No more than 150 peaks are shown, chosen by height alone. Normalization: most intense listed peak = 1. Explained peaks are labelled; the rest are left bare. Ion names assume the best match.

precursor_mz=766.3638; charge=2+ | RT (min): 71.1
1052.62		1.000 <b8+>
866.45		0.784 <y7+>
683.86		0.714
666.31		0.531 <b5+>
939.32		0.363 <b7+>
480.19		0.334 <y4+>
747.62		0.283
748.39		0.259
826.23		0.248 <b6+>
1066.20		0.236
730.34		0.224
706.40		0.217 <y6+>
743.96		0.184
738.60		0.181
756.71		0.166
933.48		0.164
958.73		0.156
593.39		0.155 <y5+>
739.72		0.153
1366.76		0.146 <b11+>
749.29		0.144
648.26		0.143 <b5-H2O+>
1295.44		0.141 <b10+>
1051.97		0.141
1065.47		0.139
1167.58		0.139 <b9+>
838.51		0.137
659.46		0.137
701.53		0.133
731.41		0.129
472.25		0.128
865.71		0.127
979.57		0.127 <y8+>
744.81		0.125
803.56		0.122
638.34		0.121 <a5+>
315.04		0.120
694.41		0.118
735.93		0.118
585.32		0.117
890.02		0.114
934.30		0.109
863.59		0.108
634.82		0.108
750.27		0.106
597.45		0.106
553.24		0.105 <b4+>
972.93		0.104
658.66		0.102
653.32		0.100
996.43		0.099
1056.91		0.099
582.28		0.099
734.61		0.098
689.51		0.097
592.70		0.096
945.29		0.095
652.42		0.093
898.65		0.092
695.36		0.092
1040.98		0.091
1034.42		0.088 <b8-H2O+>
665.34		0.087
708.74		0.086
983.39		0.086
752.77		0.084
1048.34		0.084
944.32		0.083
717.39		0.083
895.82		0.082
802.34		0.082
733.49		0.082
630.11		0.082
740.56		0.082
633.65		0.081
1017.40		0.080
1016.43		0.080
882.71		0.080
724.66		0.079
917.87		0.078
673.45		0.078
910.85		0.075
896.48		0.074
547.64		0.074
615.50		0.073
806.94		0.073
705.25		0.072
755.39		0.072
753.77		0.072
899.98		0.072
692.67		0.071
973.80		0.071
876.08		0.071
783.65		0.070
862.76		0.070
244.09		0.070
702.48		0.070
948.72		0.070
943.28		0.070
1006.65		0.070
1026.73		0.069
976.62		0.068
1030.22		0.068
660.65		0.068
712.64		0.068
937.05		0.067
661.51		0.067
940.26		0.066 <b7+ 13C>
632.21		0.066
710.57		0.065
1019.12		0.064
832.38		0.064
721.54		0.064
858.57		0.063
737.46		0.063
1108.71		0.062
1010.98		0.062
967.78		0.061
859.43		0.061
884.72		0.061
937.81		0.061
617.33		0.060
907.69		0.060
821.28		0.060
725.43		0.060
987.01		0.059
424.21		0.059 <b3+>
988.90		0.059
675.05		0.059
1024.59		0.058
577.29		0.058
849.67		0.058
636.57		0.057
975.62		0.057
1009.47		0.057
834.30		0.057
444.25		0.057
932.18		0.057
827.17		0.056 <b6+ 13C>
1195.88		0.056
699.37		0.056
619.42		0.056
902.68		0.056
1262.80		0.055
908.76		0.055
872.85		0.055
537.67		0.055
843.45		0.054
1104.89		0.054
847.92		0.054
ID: FFEEIC[+57.0215]LLDQAF (prob. 99%)
Chemical formula: C72H102N14O21S
Calculated mass: 1530.7065 Da
Backbone bonds with an ion: 9 of 11
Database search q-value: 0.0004
Organism: Bacillus subtilis
Observed mass: 1530.713 Da
Residues whose order the peaks leave open: F1-E3

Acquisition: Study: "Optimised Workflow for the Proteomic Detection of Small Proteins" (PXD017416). Sample species: Bacillus subtilis subsp. subtilis str. 168. Sample conditions: strain: 168 trp+; material: cells (intracellular proteins); extract: Lys-C digest; method: LTQ Orbitrap Elite, CID. MS2 fragmentation method: CID. Fragment m/z values are accurate only to about 0.5.